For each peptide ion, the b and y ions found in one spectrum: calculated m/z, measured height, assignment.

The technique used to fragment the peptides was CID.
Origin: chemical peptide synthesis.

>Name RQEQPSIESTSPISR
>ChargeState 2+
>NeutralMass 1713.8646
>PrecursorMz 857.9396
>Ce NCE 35
M/Z  RA  Annotation
285.167  8  b2+
414.210  49  b3+
472.288  23  y4+
484.743  5  b8++
495.267  3  y9++
528.259  8  b9++
538.783  5  y10++
542.268  33  b4+
559.320  10  y5+
587.309  5  y11++
639.321  5  b5+
660.367  10  y6+
670.826  5  b12++
726.353  21  b6+
727.368  10  b13++
747.400  95  y7+
770.884  8  b14++
779.889  3  y14++
839.437  21  b7+
876.442  10  y8+
968.480  100  b8+
989.526  5  y9+
1055.512  10  b9+
1076.558  8  y10+
1156.559  18  b10+
1173.611  59  y11+
1243.591  31  b11+
1301.670  41  y12+
1430.712  10  y13+
1453.728  10  b13+
1540.760  18  b14+
1558.771  26  y14+

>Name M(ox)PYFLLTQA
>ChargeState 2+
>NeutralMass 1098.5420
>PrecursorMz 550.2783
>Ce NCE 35
M/Z  RA  Annotation
218.114  22  y2+
245.095  1  b2+
319.161  23  y3+
408.159  3  b3+
432.245  48  y4+
668.311  17  b5+
781.395  100  b6+
882.443  45  b7+
1010.502  6  b8+

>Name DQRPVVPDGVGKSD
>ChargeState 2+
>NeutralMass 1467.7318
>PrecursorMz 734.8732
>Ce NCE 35
M/Z  RA  Annotation
349.172  2  y3+
400.194  5  b3+
406.193  6  y4+
437.219  3  y9++
505.262  1  y5+
560.791  1  b11++
562.283  24  y6+
596.315  5  b5+
613.330  3  y12++
624.838  1  b12++
668.354  73  b13++
677.310  100  y7+
695.383  39  b6+
774.363  27  y8+
792.436  7  b7+
873.431  3  y9+
907.463  29  b8+
964.485  3  b9+
1063.553  20  b10+
1069.552  7  y11+
1120.575  8  b11+

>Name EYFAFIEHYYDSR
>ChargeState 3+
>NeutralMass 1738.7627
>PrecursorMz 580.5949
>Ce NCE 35
M/Z  RA  Annotation
262.151  3  y2+
293.113  1  b2+
377.178  2  y3+
420.685  3  y6++
485.207  18  y7++
540.241  1  y4+
541.749  100  y8++
615.283  62  y9++
650.801  27  y10++
724.336  9  y11++
739.817  3  b11++

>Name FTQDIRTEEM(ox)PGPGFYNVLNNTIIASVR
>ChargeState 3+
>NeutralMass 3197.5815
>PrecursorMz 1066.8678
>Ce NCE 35
M/Z  RA  Annotation
361.219  4  y3+
432.257  6  y4+
545.341  13  y5+
634.285  1  b10++
658.425  7  y6+
711.322  3  b12++
738.912  2  y13++
759.472  9  y7+
761.394  5  b6+
788.359  5  b14++
862.442  17  b7+
873.515  11  y8+
889.483  23  y16++
917.994  2  y17++
943.425  16  b16++
966.521  100  y18++
987.558  27  y9+
991.484  8  b8+
1000.446  7  b17++
1040.038  29  y19++
1049.981  34  b18++
1100.642  38  y10+
1104.560  4  y20++
1106.523  15  b19++
1120.527  15  b9+
1163.544  6  b20++
1199.711  10  y11+
1219.605  6  y22++
1220.566  9  b21++
1267.562  45  b10+
1271.089  4  b22++
1297.655  12  y23++
1313.754  17  y12+
1327.631  7  b23++
1354.197  4  y24++
1364.615  2  b11+
1384.173  13  b24++
1411.711  8  y25++
1419.692  13  b25++
1421.637  13  b12+
1463.208  3  b26++
1475.740  3  y26++
1476.817  11  y13+
1512.742  3  b27++
1575.711  2  b14+
1623.885  3  y14+
1722.779  3  b15+
1777.960  2  y16+